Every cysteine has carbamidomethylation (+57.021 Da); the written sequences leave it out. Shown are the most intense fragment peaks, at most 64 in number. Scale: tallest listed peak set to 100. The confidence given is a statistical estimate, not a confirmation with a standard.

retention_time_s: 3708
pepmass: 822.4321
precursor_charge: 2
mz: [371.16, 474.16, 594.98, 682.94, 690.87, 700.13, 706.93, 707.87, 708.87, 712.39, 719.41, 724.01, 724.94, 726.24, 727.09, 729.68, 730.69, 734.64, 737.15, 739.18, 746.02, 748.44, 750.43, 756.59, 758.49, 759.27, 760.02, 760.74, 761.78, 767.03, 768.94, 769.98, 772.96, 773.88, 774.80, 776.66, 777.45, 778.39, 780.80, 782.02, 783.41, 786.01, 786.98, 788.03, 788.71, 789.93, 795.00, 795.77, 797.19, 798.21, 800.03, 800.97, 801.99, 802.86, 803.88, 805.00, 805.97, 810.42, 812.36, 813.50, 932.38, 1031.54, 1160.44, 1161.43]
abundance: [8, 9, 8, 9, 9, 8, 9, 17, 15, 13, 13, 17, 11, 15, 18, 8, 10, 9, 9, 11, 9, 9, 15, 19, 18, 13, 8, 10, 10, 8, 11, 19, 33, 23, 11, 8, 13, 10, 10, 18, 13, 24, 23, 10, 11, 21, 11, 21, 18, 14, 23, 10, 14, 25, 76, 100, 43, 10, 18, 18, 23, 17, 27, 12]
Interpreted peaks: 1160.44 (y11) | 932.38 (y9) | 1031.54 (y10) | 712.39 (b7) | 1161.43 (y11 iso1) | 474.16 (y4) | 729.68 (y14++) | 700.13 (y7-NH3) | 594.98 (b6-H2O) | 371.16 (b4)
Candidate: NAGQIEVTNDGATILK (probable)
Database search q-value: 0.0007

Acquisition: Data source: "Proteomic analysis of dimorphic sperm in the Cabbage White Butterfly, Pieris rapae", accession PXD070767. Organism: Pieris rapae rapae. The study characterizes the sperm proteome of the Cabbage White butterfly, comparing fertilizing eupyrene sperm with anucleate apyrene sperm. Sperm morphs were separated by panning from wild-caught adult males, pooled three males per biological replicate (six per morph), and analyzed label-free with technical replicates. Experimental condition: health: wild-caught adult male. Cleavage enzyme: trypsin. Instrument used: Orbitrap Fusion Lumos. Fragmentation used: CID. Fragments were measured at unit resolution, so match them within 0.5 m/z.